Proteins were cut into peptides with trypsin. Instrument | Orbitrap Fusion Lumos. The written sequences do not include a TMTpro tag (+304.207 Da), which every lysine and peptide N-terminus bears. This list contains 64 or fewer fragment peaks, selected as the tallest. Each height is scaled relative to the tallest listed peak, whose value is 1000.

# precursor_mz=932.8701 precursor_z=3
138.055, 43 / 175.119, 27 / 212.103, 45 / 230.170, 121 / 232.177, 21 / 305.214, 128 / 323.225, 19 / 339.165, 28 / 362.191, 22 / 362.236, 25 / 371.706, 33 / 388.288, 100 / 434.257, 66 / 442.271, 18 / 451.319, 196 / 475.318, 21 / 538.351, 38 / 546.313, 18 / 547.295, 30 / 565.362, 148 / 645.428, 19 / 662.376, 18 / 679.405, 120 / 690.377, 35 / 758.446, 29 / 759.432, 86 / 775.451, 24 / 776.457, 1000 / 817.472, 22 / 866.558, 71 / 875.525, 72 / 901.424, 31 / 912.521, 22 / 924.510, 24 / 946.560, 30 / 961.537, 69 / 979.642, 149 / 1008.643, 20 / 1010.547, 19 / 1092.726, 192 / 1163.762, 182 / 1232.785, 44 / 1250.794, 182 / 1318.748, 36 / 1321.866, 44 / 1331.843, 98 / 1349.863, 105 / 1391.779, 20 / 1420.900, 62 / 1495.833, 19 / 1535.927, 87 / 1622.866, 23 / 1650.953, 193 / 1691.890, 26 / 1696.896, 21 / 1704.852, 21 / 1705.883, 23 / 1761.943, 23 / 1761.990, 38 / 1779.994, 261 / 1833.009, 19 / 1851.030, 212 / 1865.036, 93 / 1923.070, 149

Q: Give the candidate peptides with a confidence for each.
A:
1) EKLIASVADDEAAVPNNK: 0.99

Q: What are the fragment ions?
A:
ion	m/z
int PN	212.103
cleaved tag	305.214
b1	434.257
y1	451.319
b4-17^2+	538.351
y2	565.362
y3-17	662.376
y3	679.405
y4-18	758.446
y4-17	759.432
y4	776.457
b10-17^2+	817.472
b2	866.558
y5	875.525
y6	946.560
b13^2+	961.537
b3	979.642
b4	1092.726
b5	1163.762
b6-18	1232.785
b6	1250.794
a7	1321.866
b7-18	1331.843
b7	1349.863
b8	1420.900
b9	1535.927
b10	1650.953
b11-18	1761.990
b11	1779.994
b12-18	1833.009
b12	1851.030

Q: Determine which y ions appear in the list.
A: y1, y2, y3, y4, y5 and y6.

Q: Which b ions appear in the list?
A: b1, b2, b3, b4, b5, b6, b7, b8, b9, b10, b11, b12 and b13.